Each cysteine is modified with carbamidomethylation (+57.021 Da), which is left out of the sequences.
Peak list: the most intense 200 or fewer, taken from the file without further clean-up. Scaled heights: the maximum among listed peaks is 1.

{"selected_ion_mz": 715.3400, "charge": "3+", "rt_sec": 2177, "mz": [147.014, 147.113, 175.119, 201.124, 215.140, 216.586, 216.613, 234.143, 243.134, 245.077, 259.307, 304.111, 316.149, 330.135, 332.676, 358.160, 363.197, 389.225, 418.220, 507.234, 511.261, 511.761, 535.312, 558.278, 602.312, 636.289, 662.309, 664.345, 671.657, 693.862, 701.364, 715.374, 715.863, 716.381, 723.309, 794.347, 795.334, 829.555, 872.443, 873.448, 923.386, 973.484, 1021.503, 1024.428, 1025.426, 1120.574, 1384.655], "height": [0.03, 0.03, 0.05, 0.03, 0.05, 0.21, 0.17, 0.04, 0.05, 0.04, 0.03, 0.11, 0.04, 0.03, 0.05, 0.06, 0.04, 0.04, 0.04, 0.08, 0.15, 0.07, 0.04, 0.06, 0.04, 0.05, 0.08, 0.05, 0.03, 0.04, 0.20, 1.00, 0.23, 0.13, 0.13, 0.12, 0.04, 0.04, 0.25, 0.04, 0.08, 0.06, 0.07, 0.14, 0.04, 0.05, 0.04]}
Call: RLQHELEDVTEASESMNR, 0.99
Chemical formula: C86H142N28O34S | Precursor error: +0.8 ppm | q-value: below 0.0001 | Protein: Myosin heavy chain 14 (MYH14, A0AAA9S4Q7) | Precursor neutral mass: 2142.998 Da | Order taken from the database: R1-H4, E7-D8, S15-N17
Ion assignments: 175.119 is y1; 507.234 is y4; 636.289 is y5; 723.309 is y6; 794.347 is y7; 923.386 is y8; 1024.428 is y9; 535.312 is b4; 664.345 is b5; 332.676 is b5^2; 389.225 is b6^2; 1021.503 is b8; 511.261 is b8^2; 1120.574 is b9; 602.312 is b10-H2O^2; 316.149 is internal-DVT; 358.160 is internal-LED; 511.761 is b8^2 isotope; 1025.426 is y9 isotope

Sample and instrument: The analysed material came from Bos taurus. Conditions of this sample: material: anterior pituitary; time: 21 weeks of age. The enzyme used for digestion was trypsin. Spectra from Q Exactive HF, fragmentation method HCD.